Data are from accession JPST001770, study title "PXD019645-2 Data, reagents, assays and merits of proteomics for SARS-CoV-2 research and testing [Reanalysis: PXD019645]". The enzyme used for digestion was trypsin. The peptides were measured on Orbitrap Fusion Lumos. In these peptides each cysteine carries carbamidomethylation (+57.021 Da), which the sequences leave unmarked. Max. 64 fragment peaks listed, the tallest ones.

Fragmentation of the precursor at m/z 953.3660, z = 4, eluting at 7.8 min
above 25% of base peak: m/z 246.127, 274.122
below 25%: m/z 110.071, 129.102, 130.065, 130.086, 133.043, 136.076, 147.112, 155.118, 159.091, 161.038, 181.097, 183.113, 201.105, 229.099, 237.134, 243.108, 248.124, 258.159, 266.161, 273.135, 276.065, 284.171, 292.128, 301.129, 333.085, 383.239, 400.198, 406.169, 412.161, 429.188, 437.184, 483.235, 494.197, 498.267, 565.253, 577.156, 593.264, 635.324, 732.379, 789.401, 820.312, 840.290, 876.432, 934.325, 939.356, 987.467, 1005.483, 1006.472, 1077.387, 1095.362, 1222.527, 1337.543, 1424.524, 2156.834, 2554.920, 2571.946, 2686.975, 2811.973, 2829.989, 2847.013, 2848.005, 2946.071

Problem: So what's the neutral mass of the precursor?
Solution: Using (m/z − 1.00728) × 4, the mass is 3809.435 Da.

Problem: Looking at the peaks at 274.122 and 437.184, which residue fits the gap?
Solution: Subtraction gives 163.062, which matches the residue mass of tyrosine (Y) (163.063).

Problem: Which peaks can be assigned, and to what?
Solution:
y1: 147.112
y2: 284.171
y3: 383.239
y4: 498.267
y5: 635.324
y6: 732.379
y7: 789.401
y8: 876.432
y9: 1005.483
y11: 1222.527
y12: 1337.543
y23: 2571.946
y24: 2686.975
y25: 2847.013
y26: 2946.071
b2: 274.122
b3: 437.184
y1-18: 129.102
y1-17: 130.086
y2-18: 266.161
y9-18: 987.467
y23-17: 2554.920
y25-17: 2829.989
a1: 133.043
a2: 246.127
internal VH: 237.134
internal QN: 243.108
internal NW-28: 273.135
internal CD: 276.065
internal YQ: 292.128
internal NW: 301.129
internal CDG: 333.085
internal NWV: 400.198
internal YQN: 406.169
internal QNW: 429.188
imm(H): 110.071
imm(Y): 136.076
imm(W): 159.091
y25 isotope: 2848.005

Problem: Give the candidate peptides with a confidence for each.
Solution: CIYQNWVCDGEDDCKDNGDEDGCESGPHDVHK [0.99]

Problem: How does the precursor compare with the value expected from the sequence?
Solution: Calculation gives m/z 953.3663, hence an error of -0.3 ppm.

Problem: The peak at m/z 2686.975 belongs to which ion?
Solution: The m/z 2686.975 peak is y24, meaning the last 24 residues (DGEDDCKDNGDEDGCESGPHDVHK), charge 1+.

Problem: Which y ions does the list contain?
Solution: y1, y2, y3, y4, y5, y6, y7, y8, y9, y11, y12, y23, y24, y25 and y26.

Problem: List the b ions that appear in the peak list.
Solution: b2 and b3.